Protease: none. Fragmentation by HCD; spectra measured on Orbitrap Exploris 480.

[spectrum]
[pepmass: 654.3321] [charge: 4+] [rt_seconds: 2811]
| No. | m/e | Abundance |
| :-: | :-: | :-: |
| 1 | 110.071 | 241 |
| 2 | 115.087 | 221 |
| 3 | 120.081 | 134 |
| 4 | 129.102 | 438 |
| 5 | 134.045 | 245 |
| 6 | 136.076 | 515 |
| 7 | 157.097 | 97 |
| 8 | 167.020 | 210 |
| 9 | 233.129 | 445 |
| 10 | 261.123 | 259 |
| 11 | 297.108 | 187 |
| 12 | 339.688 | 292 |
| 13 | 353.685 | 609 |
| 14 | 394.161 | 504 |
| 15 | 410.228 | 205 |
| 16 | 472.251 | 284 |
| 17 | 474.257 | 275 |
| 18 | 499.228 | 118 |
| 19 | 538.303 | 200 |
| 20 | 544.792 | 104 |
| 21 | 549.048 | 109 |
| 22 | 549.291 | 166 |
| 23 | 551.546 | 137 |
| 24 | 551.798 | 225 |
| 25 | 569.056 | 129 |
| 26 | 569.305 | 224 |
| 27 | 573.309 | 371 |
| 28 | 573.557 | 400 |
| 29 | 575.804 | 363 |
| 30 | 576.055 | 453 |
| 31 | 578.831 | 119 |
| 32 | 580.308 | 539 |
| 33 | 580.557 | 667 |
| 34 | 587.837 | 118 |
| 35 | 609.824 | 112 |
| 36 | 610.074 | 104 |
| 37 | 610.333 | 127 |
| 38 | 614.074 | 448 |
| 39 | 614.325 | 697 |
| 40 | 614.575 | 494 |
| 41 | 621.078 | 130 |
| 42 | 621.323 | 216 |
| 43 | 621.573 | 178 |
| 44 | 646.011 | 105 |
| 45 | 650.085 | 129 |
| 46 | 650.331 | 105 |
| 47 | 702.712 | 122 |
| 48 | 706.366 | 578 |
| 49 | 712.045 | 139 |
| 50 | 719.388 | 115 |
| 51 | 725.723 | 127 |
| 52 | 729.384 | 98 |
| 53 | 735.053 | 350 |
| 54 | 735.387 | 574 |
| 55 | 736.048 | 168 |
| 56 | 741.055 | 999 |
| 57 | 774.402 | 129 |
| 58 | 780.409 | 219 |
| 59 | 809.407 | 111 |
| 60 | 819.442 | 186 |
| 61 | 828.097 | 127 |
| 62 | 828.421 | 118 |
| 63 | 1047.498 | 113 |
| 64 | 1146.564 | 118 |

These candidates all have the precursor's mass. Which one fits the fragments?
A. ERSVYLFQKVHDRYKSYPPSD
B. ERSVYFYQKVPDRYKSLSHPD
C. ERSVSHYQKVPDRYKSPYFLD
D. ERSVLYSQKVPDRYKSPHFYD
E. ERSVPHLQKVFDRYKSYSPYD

The answer is E.

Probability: 0.99
Assigned peaks:
134.045 → y1+
297.108 → y2+
394.161 → y3+
472.251 → b4+
569.305 → b5+
706.366 → b6+
353.685 → b6++
819.442 → b7+
410.228 → b7++
474.257 → b8++
538.303 → b9++
587.837 → b10++
712.045 → b17+++
741.055 → b18+++
578.831 → b10-H2O++
110.071 → Imm-H
120.081 → Imm-F
136.076 → Imm-Y